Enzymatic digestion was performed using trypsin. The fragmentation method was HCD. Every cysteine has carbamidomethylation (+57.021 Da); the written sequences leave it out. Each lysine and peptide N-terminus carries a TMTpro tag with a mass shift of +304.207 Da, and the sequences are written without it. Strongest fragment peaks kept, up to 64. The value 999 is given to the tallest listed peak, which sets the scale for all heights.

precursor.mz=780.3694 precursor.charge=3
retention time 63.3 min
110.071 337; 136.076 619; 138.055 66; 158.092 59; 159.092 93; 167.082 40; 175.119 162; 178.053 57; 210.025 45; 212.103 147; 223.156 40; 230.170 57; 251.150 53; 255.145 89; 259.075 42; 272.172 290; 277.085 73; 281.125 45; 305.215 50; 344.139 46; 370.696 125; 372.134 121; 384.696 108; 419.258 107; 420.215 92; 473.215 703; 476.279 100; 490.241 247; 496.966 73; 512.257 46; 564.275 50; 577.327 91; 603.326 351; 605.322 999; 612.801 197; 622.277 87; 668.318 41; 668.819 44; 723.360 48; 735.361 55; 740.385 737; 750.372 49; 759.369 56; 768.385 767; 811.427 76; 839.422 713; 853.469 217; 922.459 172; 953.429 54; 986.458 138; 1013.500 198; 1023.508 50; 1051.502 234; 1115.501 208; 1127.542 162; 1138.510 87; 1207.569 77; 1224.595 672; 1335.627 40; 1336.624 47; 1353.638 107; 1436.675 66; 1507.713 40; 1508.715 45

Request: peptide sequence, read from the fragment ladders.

The precursor at m/z 780.3694 with charge 3+ has a neutral mass of 2338.086 Da.

The y series is read from the C-terminus and starts from water plus a proton (19.018):
y1 175.119: +156.101 = R
y2 272.172: +97.053 = P
y ion 490.241: +218.069 = a gap, perhaps A + M(+15.99), or M + S
y ion 603.326: +113.085 = L/I
y ion 740.385: +137.059 = H
y ion 853.469: +113.084 = L/I
y ion 1013.500: +160.031 = C(+57.02)
y ion 1127.542: +114.042 = N
y ion 1224.595: +97.053 = P
y ion 1353.638: +129.043 = E
From the end of the y ladder to the whole peptide (MH+): 985.46 = a stretch of undetermined residues

b ladder as read from the N-terminus, with a proton (1.007) as the base:
b1 419.258: +418.251 = N with the terminal +304.21
b2 476.279: +57.021 = G
b3 605.322: +129.043 = E
b4 768.385: +163.063 = Y
b5 839.422: +71.037 = A
b6 986.458: +147.036 = M(+15.99)
b7 1115.501: +129.043 = E

These singly charged ions give only part of the sequence: NGEYAM[+15.9949]EPNCLHL{218.069}PR. L = Leu or Ile.

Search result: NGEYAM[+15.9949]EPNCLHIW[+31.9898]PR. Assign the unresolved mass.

The gap of 218.069 is W[+31.9898], calculated 218.069.
Total: 2338.080 Da calculated, 2338.086 Da from the precursor.

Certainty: 90%
Peak annotations: y1 at 175.119; y2 at 272.172; y3 at 490.241; y4 at 603.326; y5 at 740.385; y5²⁺ at 370.696; y6 at 853.469; y7 at 1013.500; y8 at 1127.542; y8²⁺ at 564.275; y9 at 1224.595; y9²⁺ at 612.801; y10 at 1353.638; b1 at 419.258; b2 at 476.279; b3 at 605.322; b4 at 768.385; b5 at 839.422; b6 at 986.458; b7 at 1115.501; y1-NH3 at 158.092; y2-NH3 at 255.145; y3-NH3 at 473.215; y5-NH3 at 723.360; y9-NH3 at 1207.569; y10-H2O at 1335.627; y10-H2O²⁺ at 668.318; y11-CH4SO at 1436.675; y12-CH4SO at 1507.713; b4-H2O at 750.372; b6-CH4SO at 922.459; b7-CH4SO at 1051.502; a3 at 577.327; a5 at 811.427; PN internal at 212.103; LH-CO internal at 223.156; LH internal at 251.150; M[+15.9949]E-H2O internal at 259.075; M[+15.9949]E internal at 277.085; PNC internal at 372.134; PNCLH internal at 622.277; PNCLHI internal at 735.361; immonium H at 110.071; immonium Y at 136.076; immonium W at 159.092; whole tag at 305.215; y10-H2O²⁺+i at 668.819; y10-H2O+i at 1336.624; y12-CH4SO+i at 1508.715